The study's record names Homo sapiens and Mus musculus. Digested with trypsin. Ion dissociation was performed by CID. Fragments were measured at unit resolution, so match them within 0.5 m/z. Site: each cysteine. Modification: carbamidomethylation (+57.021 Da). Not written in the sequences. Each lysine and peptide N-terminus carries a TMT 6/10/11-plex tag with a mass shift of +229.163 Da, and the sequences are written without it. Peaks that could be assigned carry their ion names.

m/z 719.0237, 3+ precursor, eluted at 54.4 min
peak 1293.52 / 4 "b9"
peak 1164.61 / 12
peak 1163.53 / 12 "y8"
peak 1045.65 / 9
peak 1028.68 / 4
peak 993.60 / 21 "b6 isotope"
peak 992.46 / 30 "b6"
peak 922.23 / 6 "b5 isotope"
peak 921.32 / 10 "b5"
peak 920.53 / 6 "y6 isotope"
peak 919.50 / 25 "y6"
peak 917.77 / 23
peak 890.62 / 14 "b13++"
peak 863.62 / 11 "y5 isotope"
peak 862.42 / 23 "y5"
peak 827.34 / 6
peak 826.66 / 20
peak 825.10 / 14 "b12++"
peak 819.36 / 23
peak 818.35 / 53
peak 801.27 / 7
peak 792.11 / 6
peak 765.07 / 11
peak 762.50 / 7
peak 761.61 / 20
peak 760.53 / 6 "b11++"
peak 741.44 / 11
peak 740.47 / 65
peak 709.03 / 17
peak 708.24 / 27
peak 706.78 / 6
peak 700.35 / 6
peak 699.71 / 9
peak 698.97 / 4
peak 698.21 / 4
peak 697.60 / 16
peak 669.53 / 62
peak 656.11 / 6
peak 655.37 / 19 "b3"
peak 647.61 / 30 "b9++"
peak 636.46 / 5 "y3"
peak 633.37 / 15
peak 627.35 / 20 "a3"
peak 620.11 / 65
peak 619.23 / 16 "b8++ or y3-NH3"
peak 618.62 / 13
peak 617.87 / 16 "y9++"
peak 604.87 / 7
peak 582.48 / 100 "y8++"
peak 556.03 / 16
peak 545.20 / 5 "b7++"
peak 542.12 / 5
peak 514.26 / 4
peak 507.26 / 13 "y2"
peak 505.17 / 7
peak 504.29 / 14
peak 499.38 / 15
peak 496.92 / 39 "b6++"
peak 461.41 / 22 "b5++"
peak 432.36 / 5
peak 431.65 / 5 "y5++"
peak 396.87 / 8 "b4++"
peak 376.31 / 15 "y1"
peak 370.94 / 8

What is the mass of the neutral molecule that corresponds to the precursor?
The neutral mass is 2154.049 Da, from (m/z − 1.00728) × 3.

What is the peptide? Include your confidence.
  YFDHEAPFGPEEMK (99%)